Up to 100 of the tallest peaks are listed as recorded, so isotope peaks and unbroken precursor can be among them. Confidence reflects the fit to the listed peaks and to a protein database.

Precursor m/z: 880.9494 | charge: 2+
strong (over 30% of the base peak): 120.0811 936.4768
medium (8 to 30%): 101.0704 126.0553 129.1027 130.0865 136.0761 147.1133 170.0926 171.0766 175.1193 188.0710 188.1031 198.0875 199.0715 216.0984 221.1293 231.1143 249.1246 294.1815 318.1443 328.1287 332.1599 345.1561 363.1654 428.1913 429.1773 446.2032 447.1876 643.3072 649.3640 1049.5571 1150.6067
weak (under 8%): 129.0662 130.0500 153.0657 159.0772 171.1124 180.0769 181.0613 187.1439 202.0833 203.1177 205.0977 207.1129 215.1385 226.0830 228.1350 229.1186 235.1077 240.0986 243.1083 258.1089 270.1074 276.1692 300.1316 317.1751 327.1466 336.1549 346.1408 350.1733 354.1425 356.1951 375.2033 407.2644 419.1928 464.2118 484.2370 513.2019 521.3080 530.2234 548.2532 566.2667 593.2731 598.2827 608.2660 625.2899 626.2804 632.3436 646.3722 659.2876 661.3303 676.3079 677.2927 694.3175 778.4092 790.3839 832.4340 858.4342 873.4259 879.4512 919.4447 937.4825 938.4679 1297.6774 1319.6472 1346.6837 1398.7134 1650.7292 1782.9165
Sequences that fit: {"QSFTFTIGTEQNLFK": "99%"}
Modifications: none
Calculated mass: 1759.8781 Da
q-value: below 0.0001
Precursor neutral mass: 1759.884 Da
Order taken from the database: Q1-S2, G8-T9
Assigned peaks: y1 147.1133 | y2 294.1815 | y3 407.2644 | y4 521.3080 | y5 649.3640 | y6 778.4092 | y8 936.4768 | y9 1049.5571 | y10 1150.6067 | y11 1297.6774 | y12 1398.7134 | b2 216.0984 | b3 363.1654 | b4 464.2118 | y1-18 129.1027 | y1-17 130.0865 | y2-18 276.1692 | y5-17 632.3436 | y8-17 919.4447 | b2-18 198.0875 | b2-17 199.0715 | b3-18 345.1561 | b3-17 346.1408 | b4-18 446.2032 | b4-17 447.1876 | b5-18 593.2731 | b6-18 694.3175 | a1 101.0704 | a2 188.1031 | GT internal 159.0772 | IG internal 171.1124 | TI-28 internal 187.1439 | SF-28 internal 207.1129 | TI internal 215.1385 | FT-28 internal 221.1293 | NL internal 228.1350 | FT-18 internal 231.1143 | SF internal 235.1077 | EQ-18 internal 240.0986 | QN internal 243.1083 | FT internal 249.1246 | EQ internal 258.1089 | SFT-18 internal 318.1443 | TFT-18 internal 332.1599 | SFT internal 336.1549 | TFT internal 350.1733 | QNL internal 356.1951 | NLF internal 375.2033 | imm F 120.0811 | y8 13C 937.4825

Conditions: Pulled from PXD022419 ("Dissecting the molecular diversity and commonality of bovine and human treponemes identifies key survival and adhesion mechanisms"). Recorded for this sample: material: cell pellet. The protease here was trypsin. MS/MS acquired on Q Exactive.